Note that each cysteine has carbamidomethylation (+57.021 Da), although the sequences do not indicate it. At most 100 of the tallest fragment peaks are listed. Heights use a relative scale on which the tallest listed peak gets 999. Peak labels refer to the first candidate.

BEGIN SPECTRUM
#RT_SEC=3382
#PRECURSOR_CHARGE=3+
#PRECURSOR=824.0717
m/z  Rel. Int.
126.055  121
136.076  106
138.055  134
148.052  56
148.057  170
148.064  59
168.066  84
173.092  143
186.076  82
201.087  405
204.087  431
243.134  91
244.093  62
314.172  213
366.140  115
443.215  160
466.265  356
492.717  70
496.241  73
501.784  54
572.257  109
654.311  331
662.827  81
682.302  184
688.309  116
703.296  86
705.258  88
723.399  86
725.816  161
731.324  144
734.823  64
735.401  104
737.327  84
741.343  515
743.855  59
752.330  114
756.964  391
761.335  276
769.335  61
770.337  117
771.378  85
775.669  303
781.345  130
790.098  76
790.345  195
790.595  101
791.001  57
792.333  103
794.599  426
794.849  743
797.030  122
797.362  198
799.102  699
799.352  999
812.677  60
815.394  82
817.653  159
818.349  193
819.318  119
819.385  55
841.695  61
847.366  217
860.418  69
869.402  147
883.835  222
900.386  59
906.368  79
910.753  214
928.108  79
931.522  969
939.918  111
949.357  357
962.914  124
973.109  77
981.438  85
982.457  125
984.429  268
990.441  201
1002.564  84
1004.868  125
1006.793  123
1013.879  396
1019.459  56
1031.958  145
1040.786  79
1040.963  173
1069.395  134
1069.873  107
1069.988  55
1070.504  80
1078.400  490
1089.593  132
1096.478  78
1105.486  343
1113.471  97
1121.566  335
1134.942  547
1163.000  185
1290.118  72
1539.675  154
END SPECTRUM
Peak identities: 735.401 (y7) | 931.522 (y9 +PV) | 466.265 (y9^2+) | 1002.564 (y10 +A) | 501.784 (y10^2+) | 1089.593 (y11 +S) | 734.823 (b14^2+) | 1539.675 (b15 +A) | 770.337 (b15^2+) | 682.302 (b13-18^2+) | 725.816 (b14-18^2+) | 761.335 (b15-18^2+) | 990.441 (b20-17^2+) | 136.076 (Imm-Y)
Shortlist: {"SGYSTARSAYSSYSAPVSSSLSVR": "60%"}
Neutral mass: 2469.193 Da

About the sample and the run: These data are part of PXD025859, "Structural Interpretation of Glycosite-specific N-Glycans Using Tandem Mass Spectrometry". Sample conditions: organism: Mus musculus; material: brain; treatment: untreated; extract: MAX glycopeptide enrichment. Proteins were proteolysed with trypsin. Spectra were acquired by HCD fragmentation; the instrument was Orbitrap Fusion Lumos.